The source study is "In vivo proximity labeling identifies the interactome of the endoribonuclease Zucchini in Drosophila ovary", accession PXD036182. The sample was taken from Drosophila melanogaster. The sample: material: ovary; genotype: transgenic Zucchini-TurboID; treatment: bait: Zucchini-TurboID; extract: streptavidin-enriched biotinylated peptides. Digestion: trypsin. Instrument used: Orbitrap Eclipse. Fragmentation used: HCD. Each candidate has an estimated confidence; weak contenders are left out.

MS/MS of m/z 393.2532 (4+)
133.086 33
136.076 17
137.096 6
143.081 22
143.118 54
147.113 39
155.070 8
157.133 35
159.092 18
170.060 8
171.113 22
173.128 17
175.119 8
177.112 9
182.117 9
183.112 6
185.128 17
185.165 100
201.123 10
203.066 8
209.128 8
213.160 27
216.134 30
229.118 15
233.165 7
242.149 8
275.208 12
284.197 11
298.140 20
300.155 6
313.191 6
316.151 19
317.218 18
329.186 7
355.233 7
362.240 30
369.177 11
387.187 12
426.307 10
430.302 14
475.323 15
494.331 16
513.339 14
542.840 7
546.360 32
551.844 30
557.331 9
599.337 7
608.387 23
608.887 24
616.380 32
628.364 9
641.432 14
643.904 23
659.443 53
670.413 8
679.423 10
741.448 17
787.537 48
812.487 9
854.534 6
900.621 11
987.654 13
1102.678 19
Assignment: IVAALDSIKLALSKK
Confidence in the match: 0.99
Modified residues: none
Molecular formula: C72H132N18O20
Error: -1.8 ppm
Bonds covered: 13 of 14
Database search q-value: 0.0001
Protein: Phosphoglycerate kinase (Pgk, Q01604)
Position in protein: 39-53
Annotation:
133.086 33 ?
136.076 17 ?
137.096 6 ?
143.081 22 int AA
143.118 54 int VA-CO
147.113 39 y1
155.070 8 ?
157.133 35 int AL-CO
159.092 18 ?
170.060 8 ?
171.113 22 int VA
173.128 17 int SI-CO
175.119 8 ?
177.112 9 ?
182.117 9 ?
183.112 6 int SI-H2O
185.128 17 int AL
185.165 100 a2
201.123 10 int SI
203.066 8 int DS
209.128 8 ?
213.160 27 b2
216.134 30 int SK
229.118 15 int LD
233.165 7 ?
242.149 8 int VAA
275.208 12 y2
284.197 11 b3
298.140 20 int LDS-H2O
300.155 6 int ALD
313.191 6 ?
316.151 19 int LDS
317.218 18 ?
329.186 7 ?
355.233 7 b4
362.240 30 y3
369.177 11 ?
387.187 12 int ALDS
426.307 10 int IKLA
430.302 14 ?
475.323 15 y4
494.331 16 y9 2+
513.339 14 ?
542.840 7 y10-H2O 2+
546.360 32 y5
551.844 30 y10 2+
557.331 9 ?
599.337 7 ?
608.387 23 y11 2+
608.887 24 y11 2+ isotope
616.380 32 ?
628.364 9 ?
641.432 14 y6-H2O
643.904 23 y12 2+
659.443 53 y6
670.413 8 y13-H2O 2+
679.423 10 y13 2+
741.448 17 ?
787.537 48 y7
812.487 9 ?
854.534 6 ?
900.621 11 y8
987.654 13 y9
1102.678 19 y10